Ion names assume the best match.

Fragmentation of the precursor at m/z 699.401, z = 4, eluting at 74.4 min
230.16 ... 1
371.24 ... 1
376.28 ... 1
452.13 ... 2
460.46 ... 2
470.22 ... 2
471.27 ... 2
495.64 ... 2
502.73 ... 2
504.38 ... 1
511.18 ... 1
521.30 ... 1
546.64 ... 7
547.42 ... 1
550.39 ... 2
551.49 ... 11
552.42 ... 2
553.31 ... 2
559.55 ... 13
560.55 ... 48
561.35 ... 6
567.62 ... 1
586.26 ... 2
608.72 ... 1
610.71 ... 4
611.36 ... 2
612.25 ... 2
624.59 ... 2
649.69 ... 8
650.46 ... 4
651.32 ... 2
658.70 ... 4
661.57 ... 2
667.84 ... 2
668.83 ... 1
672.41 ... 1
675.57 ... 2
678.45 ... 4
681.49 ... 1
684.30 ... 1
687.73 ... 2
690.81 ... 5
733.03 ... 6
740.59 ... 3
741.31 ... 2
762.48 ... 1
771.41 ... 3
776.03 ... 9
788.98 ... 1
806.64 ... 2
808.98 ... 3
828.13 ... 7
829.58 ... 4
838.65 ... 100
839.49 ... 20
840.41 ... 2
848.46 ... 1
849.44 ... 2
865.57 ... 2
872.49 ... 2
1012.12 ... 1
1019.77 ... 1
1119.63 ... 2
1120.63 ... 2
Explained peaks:
  740.59 y10^2+
  838.65 y12^2+
  559.55 y12^3+
  678.45 y13^3+
  733.03 y14^3+
  776.03 y15^3+
  808.98 y16^3+
  470.22 b5
  560.55 b8^2+
  658.70 b10^2+
  829.58 y12-H2O^2+
  551.49 b8-H2O^2+
Best match: SLIGVEYK(tmt)PVSATGAEDK(tmt)DK(tmt)
Probability: 0.99
Calculated monoisotopic mass: 2793.5733 Da; Explained intensity: 61%; Bond coverage: 6 of 19; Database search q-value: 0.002; Protein match: Bifunctional glutamate/proline--tRNA ligase (EPRS1, P07814); Location: 944-963; Order not fixed by the main ion series: S1-G4, P9-V10, S11-K20

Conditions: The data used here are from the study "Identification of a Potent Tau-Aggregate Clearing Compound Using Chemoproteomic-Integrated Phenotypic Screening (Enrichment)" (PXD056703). Species sampled: Homo sapiens. Live SH-SY5Y cells treated with probe (5 µM) ± competitor (25 µM) 30 min; lysis, CuAAC click to biotin-azide, MeOH/CHCl3 precipitation, reduction/alkylation, streptavidin enrichment, on-bead trypsin digestion, TMT labelling, fractionation; Orbitrap Fusion Lumos. Recorded for this sample: strain: SH-SY5Y; material: cell lysate; extract: streptavidin enrichment of probe-labelled proteins. Protein cleavage by trypsin. Instrument and fragmentation method: Orbitrap Fusion Lumos, CID. Fragment masses are of low resolution, good to about 0.5 m/z.